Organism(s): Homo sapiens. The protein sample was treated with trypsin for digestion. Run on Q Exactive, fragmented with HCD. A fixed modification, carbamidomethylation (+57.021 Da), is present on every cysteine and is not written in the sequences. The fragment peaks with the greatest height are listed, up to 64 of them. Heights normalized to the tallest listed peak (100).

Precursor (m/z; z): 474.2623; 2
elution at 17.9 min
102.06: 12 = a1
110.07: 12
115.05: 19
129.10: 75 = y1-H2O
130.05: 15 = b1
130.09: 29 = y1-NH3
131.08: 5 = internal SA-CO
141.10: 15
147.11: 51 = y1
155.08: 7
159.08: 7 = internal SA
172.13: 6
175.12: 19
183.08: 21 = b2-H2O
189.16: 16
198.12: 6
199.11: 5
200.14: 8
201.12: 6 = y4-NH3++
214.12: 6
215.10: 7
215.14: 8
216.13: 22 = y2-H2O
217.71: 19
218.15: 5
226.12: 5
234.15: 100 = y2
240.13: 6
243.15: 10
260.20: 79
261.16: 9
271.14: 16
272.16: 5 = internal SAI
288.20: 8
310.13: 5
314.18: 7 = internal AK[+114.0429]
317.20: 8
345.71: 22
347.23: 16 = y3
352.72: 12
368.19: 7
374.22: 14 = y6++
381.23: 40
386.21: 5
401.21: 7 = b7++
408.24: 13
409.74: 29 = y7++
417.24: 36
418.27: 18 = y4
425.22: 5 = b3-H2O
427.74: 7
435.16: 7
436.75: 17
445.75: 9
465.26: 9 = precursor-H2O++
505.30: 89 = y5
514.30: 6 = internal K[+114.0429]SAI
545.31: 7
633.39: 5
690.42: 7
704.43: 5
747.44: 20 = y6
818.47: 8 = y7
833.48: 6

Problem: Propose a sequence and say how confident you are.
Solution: [+42.0106]-SAK[+114.0429]SAISK
Assignment confidence: 99%
Other candidates: -